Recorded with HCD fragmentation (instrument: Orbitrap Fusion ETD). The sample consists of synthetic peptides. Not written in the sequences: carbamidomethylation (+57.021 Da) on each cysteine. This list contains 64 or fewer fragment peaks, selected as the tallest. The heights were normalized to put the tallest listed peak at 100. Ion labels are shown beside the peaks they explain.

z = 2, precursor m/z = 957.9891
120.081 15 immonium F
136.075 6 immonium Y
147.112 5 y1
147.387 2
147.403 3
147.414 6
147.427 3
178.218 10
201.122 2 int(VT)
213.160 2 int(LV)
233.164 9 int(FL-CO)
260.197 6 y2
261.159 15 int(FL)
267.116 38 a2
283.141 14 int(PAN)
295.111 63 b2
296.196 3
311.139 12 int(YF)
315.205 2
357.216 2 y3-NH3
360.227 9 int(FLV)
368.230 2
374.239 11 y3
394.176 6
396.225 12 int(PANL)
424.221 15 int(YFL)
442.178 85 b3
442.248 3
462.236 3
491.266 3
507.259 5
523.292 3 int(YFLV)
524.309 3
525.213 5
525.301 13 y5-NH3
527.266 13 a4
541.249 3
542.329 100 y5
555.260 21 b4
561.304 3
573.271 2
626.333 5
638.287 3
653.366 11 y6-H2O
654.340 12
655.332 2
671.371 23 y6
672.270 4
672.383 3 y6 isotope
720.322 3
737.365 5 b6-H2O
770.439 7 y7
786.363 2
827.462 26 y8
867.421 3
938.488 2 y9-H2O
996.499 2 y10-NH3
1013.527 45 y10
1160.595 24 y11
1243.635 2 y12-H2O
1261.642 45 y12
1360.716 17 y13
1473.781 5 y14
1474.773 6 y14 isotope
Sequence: MYFLVTFGEGVEPANLK
How sure: high
Modified residues: none
Molecular formula: C90H135N19O25S
Calculated monoisotopic mass: 1913.9597 Da
Share of listed intensity explained: 87%
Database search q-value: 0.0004
Cleavage: one end was not made by the enzyme
Order not shown by the fragments: M1-Y2, G8-E9, P13-A14